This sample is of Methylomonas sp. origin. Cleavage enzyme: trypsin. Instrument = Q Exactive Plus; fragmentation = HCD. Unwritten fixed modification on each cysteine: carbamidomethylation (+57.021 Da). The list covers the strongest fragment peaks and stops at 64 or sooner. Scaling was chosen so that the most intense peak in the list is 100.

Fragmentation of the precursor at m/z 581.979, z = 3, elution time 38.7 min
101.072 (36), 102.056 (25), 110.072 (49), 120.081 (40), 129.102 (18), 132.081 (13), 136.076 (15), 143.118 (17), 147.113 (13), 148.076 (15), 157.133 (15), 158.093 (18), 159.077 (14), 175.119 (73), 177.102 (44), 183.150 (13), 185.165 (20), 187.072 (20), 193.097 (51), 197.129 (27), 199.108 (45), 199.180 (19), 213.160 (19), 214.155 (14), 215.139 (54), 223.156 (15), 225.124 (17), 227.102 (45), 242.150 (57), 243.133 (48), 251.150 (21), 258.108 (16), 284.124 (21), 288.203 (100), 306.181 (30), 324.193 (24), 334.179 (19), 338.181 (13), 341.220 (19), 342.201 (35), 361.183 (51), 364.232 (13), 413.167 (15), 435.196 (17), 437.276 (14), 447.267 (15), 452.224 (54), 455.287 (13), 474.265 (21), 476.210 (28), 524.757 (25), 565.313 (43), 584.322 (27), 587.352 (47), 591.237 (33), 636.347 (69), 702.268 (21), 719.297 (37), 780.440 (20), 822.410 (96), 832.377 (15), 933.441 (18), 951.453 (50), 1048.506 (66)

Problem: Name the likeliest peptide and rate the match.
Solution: ELVLQLPEGEAINYR (prob. 99%)

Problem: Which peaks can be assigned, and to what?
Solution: 101.07 is Q immonium, 102.06 is a1, 136.08 is Y immonium, 158.09 is y1-NH3, 175.12 is y1, 215.14 is a2, 225.12 is b2-H2O, 243.13 is b2, 258.11 is int GEA, 284.12 is int PEG, 324.19 is b3-H2O, 338.18 is y2, 341.22 is int VLQ, 342.20 is b3, 413.17 is int PEGE, 435.20 is y3-NH3, 437.28 is b4-H2O, 452.22 is y3, 455.29 is b4, 524.76 is y9^2+, 565.31 is y4, 636.35 is y5, 822.41 is y7, 933.44 is y8-H2O, 951.45 is y8, 1048.51 is y9

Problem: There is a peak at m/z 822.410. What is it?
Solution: Assignment for m/z 822.410: y7, i.e. the last 7 residues (GEAINYR), charge 1+.

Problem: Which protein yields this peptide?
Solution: Na(+)-translocating NADH-quinone reductase subunit F (nqrF, A0AA91DFC9, Methylomonas koyamae), residues 147 to 161; the same sequence is also encoded elsewhere (other genes: 1).